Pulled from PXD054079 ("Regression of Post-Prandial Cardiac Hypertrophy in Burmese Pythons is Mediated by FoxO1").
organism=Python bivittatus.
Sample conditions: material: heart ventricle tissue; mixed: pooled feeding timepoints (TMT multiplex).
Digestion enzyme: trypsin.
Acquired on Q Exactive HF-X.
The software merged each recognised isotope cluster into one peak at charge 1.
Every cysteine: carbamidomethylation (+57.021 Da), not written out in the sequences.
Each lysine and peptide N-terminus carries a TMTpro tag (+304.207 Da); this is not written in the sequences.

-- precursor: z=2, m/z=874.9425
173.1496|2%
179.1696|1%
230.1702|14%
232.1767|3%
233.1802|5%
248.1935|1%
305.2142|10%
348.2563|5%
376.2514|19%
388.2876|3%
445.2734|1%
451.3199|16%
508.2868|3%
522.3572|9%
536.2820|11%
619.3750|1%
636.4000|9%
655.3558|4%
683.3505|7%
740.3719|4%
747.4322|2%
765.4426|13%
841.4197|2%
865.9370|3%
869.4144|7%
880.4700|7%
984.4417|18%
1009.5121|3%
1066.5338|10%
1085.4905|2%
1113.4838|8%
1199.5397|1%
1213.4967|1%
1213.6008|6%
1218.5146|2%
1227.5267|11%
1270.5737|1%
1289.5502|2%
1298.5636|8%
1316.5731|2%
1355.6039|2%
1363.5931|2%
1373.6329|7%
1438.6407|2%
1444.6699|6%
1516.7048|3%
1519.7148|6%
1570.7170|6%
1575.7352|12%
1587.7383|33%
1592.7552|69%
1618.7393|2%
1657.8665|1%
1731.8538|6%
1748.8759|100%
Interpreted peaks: y1+ (451.3199), y2+ (522.3572), y3+ (636.4000), y4+ (765.4426), y5+ (880.4700), y6+ (1009.5121), y7+ (1066.5338), y8+ (1213.6008), y9+ (1373.6329), b1+ (376.2514), b2+ (536.2820), b3+ (683.3505), b4+ (740.3719), b5+ (869.4144), b6+ (984.4417), b7+ (1113.4838), b8+ (1227.5267), b9+ (1298.5636), y3-NH3+ (619.3750), y4-H2O+ (747.4322), a1+ (348.2563), a2+ (508.2868), a3+ (655.3558), a5+ (841.4197), a7+ (1085.4905), a8+ (1199.5397), a9+ (1270.5737), parent-H2O++ (865.9370), parent+ (1748.8759), tag ion (305.2142)
Candidate sequences:
#1 ACFGEDENAK: confident, 99%
Chemical formula: C62[13C]14H119N15[15N]4O25S
Monoisotopic mass: 1747.8696 Da
Precursor error: +0.5 ppm
Explained intensity: 62%
Bonds covered: 9 of 9
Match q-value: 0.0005
Species: Python bivittatus
Precursor neutral mass: 1747.870 Da
Residues whose order the peaks leave open: none